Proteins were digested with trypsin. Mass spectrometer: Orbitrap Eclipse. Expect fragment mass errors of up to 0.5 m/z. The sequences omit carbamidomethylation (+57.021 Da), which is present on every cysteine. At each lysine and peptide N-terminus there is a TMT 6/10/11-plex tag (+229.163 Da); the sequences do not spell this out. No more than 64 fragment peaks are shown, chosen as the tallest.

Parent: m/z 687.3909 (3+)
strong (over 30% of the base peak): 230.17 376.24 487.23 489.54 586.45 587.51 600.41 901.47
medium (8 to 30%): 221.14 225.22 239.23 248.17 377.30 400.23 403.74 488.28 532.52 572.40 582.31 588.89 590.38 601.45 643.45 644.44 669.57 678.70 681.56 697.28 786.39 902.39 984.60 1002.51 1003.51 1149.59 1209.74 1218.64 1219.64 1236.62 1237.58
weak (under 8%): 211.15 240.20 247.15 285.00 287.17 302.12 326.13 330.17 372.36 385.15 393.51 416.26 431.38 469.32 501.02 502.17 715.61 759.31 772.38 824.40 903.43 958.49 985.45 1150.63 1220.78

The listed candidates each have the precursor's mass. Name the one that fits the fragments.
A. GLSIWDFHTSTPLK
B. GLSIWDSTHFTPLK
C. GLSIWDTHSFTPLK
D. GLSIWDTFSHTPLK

Choose D, GLSIWDTFSHTPLK. Match counts for b and y ions: 10 for A, 9 for B, 10 for C and 13 for D.

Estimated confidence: very high
Fragment matches: 287.17 b1, 372.36 a2, 376.24 y1, 377.30 y1 13C, 400.23 b2, 469.32 b3-H2O, 487.23 b3, 488.28 b3 13C, 489.54 y2, 572.40 a4, 582.31 b4-H2O, 586.45 y3, 587.51 y3 13C, 600.41 b4, 601.45 b4 13C, 681.56 prec-H2O+++, 786.39 b5 or b12++, 824.40 y5, 901.47 b6, 902.39 b6 13C, 1002.51 b7, 1149.59 b8, 1150.63 b8 13C, 1218.64 b9-H2O, 1219.64 b9-H2O 13C, 1236.62 b9